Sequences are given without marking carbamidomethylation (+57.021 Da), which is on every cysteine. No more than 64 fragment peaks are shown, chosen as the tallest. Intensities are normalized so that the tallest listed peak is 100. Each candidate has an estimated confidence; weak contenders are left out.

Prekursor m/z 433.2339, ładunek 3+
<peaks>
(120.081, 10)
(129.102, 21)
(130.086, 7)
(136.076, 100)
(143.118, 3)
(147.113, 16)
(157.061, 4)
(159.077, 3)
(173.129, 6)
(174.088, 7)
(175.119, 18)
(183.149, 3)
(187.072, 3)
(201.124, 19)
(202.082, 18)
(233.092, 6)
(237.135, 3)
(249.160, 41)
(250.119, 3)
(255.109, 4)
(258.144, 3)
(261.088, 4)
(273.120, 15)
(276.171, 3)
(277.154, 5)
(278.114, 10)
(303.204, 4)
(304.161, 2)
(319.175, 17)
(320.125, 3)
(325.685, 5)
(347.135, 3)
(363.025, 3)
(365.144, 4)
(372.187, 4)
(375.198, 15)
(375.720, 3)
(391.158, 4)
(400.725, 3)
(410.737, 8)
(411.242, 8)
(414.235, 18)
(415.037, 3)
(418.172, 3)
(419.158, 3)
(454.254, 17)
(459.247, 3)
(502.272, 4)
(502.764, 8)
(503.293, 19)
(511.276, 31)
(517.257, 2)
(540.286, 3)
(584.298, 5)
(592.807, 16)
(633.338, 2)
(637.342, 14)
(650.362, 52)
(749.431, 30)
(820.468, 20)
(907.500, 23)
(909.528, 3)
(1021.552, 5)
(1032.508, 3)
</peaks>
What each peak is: 136.076 is immonium Y; 650.362 is y(5); 249.160 is a(2); 511.276 is y(9)^2; 749.431 is y(6); 907.500 is y(8); 820.468 is y(7); 503.293 is y(4); 202.082 is NS internal; 175.119 is y(1); 454.254 is y(8)^2; 592.807 is y(10)^2; 273.120 is NSA internal; 375.198 is y(3); 278.114 is YN internal; 120.081 is immonium F; 502.764 is y(9)-17^2; 411.242 is y(7)^2 iso1; 410.737 is y(7)^2; 174.088 is NS-28 internal; 325.685 is y(5)^2; 277.154 is b(2); 584.298 is y(10)-17^2; 1021.552 is y(9); 365.144 is YNS internal; 372.187 is NSAV internal; 502.272 is y(9)-18^2; 255.109 is NSA-18 internal; 347.135 is YNS-18 internal; 276.171 is FK internal; 258.144 is SAV internal; 159.077 is SA internal; 250.119 is YN-28 internal; 633.338 is y(5)-17; 304.161 is y(2)
Candidate peptides:
  LYNSAVFKAER	firm, 99%
Formula: C59H92N16O17
Calculated mass: 1296.6826 Da
Mass error: -2.1 ppm
Matched intensity: 74%
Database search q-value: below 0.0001
Order not fixed by the main ion series: none

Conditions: In terms of species, the sample is from Dicentrarchus labrax. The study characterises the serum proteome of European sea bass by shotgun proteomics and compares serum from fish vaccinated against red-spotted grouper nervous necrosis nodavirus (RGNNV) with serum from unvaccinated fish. Sample details: material: blood serum. Cleavage enzyme: trypsin. Instrument for these spectra: Orbitrap Exploris 480.